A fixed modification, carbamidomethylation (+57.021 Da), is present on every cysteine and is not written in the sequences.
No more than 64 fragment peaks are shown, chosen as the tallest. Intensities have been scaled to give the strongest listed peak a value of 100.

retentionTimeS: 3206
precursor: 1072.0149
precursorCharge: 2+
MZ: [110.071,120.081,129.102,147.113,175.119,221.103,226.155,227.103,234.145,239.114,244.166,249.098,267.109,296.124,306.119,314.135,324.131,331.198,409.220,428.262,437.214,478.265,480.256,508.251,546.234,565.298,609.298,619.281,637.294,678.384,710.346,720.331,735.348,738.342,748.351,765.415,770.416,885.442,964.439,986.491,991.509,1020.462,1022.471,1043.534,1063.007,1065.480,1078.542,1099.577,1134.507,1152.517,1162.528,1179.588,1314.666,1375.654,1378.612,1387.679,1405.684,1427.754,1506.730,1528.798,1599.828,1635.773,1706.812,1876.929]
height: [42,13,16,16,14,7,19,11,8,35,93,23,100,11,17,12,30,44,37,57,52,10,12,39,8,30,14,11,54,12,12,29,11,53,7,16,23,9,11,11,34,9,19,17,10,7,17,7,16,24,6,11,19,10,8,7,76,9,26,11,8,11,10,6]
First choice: HEGLAETPETSPESLSFSPK (near certain)
Mods: none | Monoisotopic mass: 2142.0117 Da | Mass error: +1.7 ppm | Source protein: Ankyrin-2 (ANK2, Q01484) | Order not shown by the fragments: H1-E2, P8-E9, P12-E13
Assigned peaks: 110.071 imm(H) | 120.081 imm(F) | 129.102 y1-H2O | 147.113 y1 | 226.155 y2-H2O | 227.103 internal PE | 239.114 a2 | 244.166 y2 | 249.098 b2-H2O | 267.109 b2 | 296.124 internal SPE-H2O | 306.119 b3-H2O | 314.135 internal SPE | 324.131 b3 | 331.198 y3 | 409.220 a4 | 437.214 b4 | 478.265 y4 | 480.256 a5 | 508.251 b5 | 565.298 y5 | 609.298 a6 | 619.281 b6-H2O | 637.294 b6 | 678.384 y6 | 710.346 a7 | 720.331 b7-H2O | 738.342 b7 | 765.415 y7 | 964.439 b9 | 991.509 y9 | 1063.007 prec-H2O++ | 1065.480 b10 | 1078.542 y10 | 1134.507 b11-H2O | 1152.517 b11 | 1179.588 y11 | 1378.612 b13 | 1387.679 y13-H2O | 1405.684 y13 | 1506.730 y14 | 1635.773 y15 | 1706.812 y16 | 1876.929 y18

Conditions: The origin of the sample is Homo sapiens. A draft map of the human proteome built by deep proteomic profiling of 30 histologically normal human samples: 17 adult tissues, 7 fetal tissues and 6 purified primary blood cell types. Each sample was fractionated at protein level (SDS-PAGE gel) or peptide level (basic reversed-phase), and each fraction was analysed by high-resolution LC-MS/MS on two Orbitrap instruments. Experimental condition: clinical group: histologically normal; time: adult; material: frontal cortex; extract: basic reversed-phase peptide fractionation; method: basic reversed-phase fractionation, LTQ Orbitrap Elite; fraction: 24. Digestion: trypsin. Fragmented using HCD.